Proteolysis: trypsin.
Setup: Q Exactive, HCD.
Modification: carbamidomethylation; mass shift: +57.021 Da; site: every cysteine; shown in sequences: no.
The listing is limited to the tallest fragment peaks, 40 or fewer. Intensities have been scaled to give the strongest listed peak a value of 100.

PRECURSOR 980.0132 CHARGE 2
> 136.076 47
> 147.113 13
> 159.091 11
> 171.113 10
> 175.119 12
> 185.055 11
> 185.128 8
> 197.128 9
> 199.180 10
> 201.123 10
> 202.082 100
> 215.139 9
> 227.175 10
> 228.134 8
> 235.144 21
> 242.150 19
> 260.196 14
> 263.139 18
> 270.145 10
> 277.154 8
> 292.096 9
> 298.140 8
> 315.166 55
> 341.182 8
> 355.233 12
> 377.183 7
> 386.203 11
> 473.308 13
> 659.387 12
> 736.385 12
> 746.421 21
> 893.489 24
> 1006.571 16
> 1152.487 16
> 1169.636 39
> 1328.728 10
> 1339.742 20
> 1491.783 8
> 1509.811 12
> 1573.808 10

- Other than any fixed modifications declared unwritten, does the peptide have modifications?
  Yes, the peptide bears oxidation on M6.

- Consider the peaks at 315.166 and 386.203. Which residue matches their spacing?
  With a residue mass of 71.037, alanine (A) matches the gap of 71.037.

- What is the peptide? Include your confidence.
  #1 SNLASM[Oxidation]GIYIFSWNVLK, probability 0.99

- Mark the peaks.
  202.08,b2
315.17,b3
136.08,immonium Y
1169.64,y9
893.49,y7
746.42,y6
1339.74,y11
1006.57,y8
260.20,y2
147.11,y1
473.31,y4
1509.81,y13-CH4SO
659.39,y5
159.09,immonium W
185.06,b2-NH3
386.20,b4
1573.81,y13
292.10,int. SM[Oxidation]G
185.13,int. LA
228.13,int. NL
298.14,b3-NH3
277.15,int. IY
Likely interfering peptide: VAALIYGPETVVILAGMNK [z=2] - b2 171.11, b3 242.15, b4 355.23, y13 1328.73, y14 1491.78